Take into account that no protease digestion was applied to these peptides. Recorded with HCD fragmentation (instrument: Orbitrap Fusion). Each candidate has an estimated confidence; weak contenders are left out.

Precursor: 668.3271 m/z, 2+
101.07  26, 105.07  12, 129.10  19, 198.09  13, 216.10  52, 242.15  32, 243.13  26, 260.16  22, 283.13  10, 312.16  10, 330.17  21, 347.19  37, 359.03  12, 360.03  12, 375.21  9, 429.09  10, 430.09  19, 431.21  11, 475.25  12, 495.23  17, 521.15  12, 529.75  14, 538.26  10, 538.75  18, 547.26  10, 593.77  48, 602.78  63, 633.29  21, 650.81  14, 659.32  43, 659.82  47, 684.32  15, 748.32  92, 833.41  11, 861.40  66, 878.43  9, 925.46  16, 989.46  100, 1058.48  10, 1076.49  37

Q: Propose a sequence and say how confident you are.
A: KVM[Oxidation]EEDLQSQL
Confidence: almost certain

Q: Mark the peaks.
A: b8 = 989.46, b6 = 748.32, b7 = 861.40, b10^2+ = 602.78, int QS = 216.10, b10-H2O^2+ = 593.77, p-NH3^2+ = 659.82, p-H2O^2+ = 659.32, y3 = 347.19, b9 = 1076.49, y2-H2O = 242.15, imm Q = 101.07, y2-NH3 = 243.13, y2 = 260.16, y3-NH3 = 330.17, b5 = 633.29, b9^2+ = 538.75, b8^2+ = 495.23, b8-CH4SO = 925.46, b6-CH4SO = 684.32, b9-H2O^2+ = 529.75, int QS-H2O = 198.09, y4 = 475.25, int M[Oxidation]EED = 521.15, a7 = 833.41, b7^2+ = 431.21, b9-H2O = 1058.48, b3 = 375.21

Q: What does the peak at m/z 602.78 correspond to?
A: The ion b10^2+ gives the peak at m/z 602.78; it corresponds to the first 10 residues (KVMEEDLQSQ), charge 2+.